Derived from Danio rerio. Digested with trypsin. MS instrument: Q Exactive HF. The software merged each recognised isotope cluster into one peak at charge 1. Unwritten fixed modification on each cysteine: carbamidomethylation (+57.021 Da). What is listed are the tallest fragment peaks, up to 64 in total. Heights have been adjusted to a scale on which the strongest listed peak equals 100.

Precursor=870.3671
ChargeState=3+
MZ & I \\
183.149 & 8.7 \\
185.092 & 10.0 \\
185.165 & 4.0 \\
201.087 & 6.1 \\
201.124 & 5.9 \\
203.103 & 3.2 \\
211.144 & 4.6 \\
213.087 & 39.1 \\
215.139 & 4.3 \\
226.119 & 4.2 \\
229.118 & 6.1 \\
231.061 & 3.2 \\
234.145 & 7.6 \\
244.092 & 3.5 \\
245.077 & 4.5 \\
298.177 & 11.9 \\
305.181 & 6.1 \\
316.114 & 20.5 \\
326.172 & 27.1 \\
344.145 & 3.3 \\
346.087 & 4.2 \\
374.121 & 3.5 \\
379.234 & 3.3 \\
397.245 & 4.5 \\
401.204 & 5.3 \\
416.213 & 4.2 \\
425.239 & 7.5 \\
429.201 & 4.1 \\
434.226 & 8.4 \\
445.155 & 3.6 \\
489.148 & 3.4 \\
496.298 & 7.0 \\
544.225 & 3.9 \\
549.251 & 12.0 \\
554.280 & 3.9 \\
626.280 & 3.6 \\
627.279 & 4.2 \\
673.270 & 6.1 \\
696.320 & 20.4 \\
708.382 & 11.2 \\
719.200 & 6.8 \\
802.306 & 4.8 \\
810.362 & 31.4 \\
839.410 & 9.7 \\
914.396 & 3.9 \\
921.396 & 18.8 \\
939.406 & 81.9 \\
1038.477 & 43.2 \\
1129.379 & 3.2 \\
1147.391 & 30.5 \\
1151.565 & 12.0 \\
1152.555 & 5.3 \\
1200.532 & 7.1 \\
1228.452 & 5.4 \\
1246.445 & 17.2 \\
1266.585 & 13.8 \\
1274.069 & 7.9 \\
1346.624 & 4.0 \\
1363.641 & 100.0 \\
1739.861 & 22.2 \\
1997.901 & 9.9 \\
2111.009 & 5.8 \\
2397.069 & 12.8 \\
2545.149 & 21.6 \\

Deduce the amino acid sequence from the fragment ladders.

For precursor m/z 870.3671 and charge 3+: neutral mass 2608.079 Da.

Beginning at water plus a proton (19.018), read the y ions from the C-terminus:
y2 234.145: +215.127 = a gap that may be K + S (this step gives no order)
y3 305.181: +71.036 = A
y4 434.226: +129.045 = E
y5 549.251: +115.025 = D
y6 696.320: +147.069 = F
y7 810.362: +114.042 = N
y8 939.406: +129.044 = E
y9 1038.477: +99.071 = V
y10 1151.565: +113.088 = L/I
y11 1266.585: +115.020 = D
y12 1363.641: +97.056 = P
The whole peptide (MH+) lies 1245.45 above the last y ion, matching a stretch that the mass alone does not identify

b ladder as read from the N-terminus, with a proton (1.007) as the base:
b2 201.087: +200.080 = a gap that may be A + E (this step gives no order)
b3 316.114: +115.027 = D
b4 429.201: +113.087 = L/I
b5 544.225: +115.024 = D
b6 673.270: +129.045 = E
b7 802.306: +129.036 = E
b? 1147.391: +345.085 = a stretch that the mass alone does not identify

b 1147.391 plus y 1363.641 differs from the neutral mass plus two protons by 99.06 = V

Putting the steps together: (200.080 Da)DLDEE(345.085 Da)VPDLVENFDEA(215.127 Da). This is not a full sequence. Mass does not tell L from I, so L stands for either.

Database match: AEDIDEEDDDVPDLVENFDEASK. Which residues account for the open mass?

AE accounts for the 200.080 gap (calc. 200.080).
DDD accounts for the 345.085 gap (calc. 345.081).
SK accounts for the 215.127 gap (calc. 215.127).
Total: 2608.082 Da calculated, 2608.079 Da from the precursor.

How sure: 0.99
Peak assignments: 185.09 -> internal-PD-CO, 201.09 -> b2, 201.12 -> internal-DI-CO, 213.09 -> internal-PD, 229.12 -> internal-DI, 231.06 -> internal-DD, 234.15 -> y2, 244.09 -> internal-EN, 245.08 -> internal-ED, 305.18 -> y3, 316.11 -> b3, 326.17 -> internal-PDL, 344.15 -> internal-DID, 346.09 -> internal-DDD, 374.12 -> internal-DEE, 401.20 -> a4, 416.21 -> y4-H2O, 425.24 -> internal-VPDL, 429.20 -> b4, 434.23 -> y4, 445.16 -> internal-DDDV, 489.15 -> internal-DEED, 544.23 -> b5, 549.25 -> y5, 554.28 -> internal-PDLVE, 673.27 -> b6, 696.32 -> y6, 802.31 -> b7, 810.36 -> y7, 921.40 -> y8-H2O, 939.41 -> y8, 1038.48 -> y9, 1129.38 -> b10-H2O, 1147.39 -> b10, 1151.57 -> y10, 1228.45 -> b11-H2O, 1266.59 -> y11, 1346.62 -> y12-NH3, 1363.64 -> y12